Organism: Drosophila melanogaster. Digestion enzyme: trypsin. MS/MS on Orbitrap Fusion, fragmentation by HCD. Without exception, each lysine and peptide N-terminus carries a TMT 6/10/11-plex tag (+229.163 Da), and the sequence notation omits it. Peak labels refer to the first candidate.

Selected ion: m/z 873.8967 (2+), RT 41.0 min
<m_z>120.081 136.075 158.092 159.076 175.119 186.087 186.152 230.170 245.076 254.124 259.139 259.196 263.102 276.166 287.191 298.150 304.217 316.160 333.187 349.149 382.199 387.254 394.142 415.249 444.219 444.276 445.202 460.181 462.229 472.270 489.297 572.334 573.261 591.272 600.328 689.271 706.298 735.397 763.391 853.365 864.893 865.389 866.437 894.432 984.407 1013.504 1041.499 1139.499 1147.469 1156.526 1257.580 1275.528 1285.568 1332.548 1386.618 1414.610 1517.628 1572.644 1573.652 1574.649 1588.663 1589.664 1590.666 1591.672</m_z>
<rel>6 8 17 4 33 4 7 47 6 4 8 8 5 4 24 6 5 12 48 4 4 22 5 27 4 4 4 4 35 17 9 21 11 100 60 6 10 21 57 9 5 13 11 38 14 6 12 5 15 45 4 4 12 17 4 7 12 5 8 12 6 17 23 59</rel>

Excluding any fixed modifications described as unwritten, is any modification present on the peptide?
The answer is no.

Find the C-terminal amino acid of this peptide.
Arginine, symbol R.

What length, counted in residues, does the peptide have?
13 residues long.

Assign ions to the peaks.
y1+ +R 175.12, y2+ +T 276.17, y3+ +G 333.19, y4+ +E 462.23, y5+ +E 591.27, y6+ +D 706.30, y7+ +F 853.37, y8+ +M 984.41, y9+ +Y 1147.47, y10+ +Q 1275.53, y11+ +G 1332.55, b1+ +G 287.19, b2+ +Q 415.25, b3+ +G 472.27, b4+ +Q 600.33, b5+ +Y 763.39, b6+ +M 894.43, b7+ +F 1041.50, b8+ +D 1156.53, b9+ +E 1285.57, b10+ +E 1414.61, y1-NH3+ 158.09, y2-NH3+ 259.14, y3-NH3+ 316.16, y4-H2O+ 444.22, y4-NH3+ 445.20, y5-H2O+ 573.26, y6-NH3+ 689.27, b8-NH3+ 1139.50, a1+ 259.20, a2+ 387.25, a3+ 444.28, a4+ 572.33, a5+ 735.40, a6+ 866.44, a7+ 1013.50, a9+ 1257.58, a10+ 1386.62, precursor-H2O++ 864.89, precursor-NH3++ 865.39, int. GT 159.08, int. QG 186.09, int. DE 245.08, int. FD 263.10, int. GQY 349.15, int. MFD 394.14, immonium F 120.08, immonium Y 136.08, tag ion 230.17

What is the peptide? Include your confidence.
GQGQYMFDEEGTR (99%)